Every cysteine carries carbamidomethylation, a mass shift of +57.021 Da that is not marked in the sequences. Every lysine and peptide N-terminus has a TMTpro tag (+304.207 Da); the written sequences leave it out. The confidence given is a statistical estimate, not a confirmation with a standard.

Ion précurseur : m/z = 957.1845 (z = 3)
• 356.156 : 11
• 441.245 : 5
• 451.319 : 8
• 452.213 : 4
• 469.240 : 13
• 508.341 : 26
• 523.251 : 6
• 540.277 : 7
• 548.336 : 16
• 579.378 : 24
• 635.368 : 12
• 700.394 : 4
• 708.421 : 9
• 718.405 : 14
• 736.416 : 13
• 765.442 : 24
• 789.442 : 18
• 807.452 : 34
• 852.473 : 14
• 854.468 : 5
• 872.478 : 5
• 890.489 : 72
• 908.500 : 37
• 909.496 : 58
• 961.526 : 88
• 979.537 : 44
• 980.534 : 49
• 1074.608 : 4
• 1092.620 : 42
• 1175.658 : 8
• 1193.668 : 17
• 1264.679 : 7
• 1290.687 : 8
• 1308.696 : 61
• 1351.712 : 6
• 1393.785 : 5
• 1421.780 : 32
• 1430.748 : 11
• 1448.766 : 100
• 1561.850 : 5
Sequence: SGVSTATAITDIPSGNLAGSGEAGK (99%)
Modifications: only the fixed ones; Share of listed intensity explained: 97%; Cleavages seen: 20 of 24; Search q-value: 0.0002; From protein: Coronin-1B (Coro1b, O89046); Taxon: Rattus norvegicus; Observed mass: 2868.532 Da; Order taken from the database: S1-V3, G15-L17
Peaks accounted for:
mz,ion
451.319,y1
508.341,y2
579.378,y3
708.421,y4
765.442,y5
852.473,y6
909.496,y7
980.534,y8
1264.679,y11
1351.712,y12
1448.766,y13
1561.850,y14
548.336,b3
635.368,b4
736.416,b5
807.452,b6
908.500,b7
979.537,b8
1092.620,b9
1193.668,b10
1308.696,b11
1421.780,b12
1430.748,y13-H2O
718.405,b5-H2O
789.442,b6-H2O
890.489,b7-H2O
961.526,b8-H2O
1074.608,b9-H2O
1175.658,b10-H2O
1290.687,b11-H2O
1393.785,a12
356.156,internal-PSGN
469.240,internal-PSGNL
540.277,internal-PSGNLA

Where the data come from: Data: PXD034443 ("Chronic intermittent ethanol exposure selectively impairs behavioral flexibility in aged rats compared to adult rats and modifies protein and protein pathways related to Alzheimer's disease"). The sample analysed here came from Rattus norvegicus. Experimental condition: material: hippocampus; time: aged (70 weeks old at start); tmt mix: ethanol gavage and water gavage rats; fraction: 24. The protease here was trypsin. MS/MS acquired on Q Exactive HF.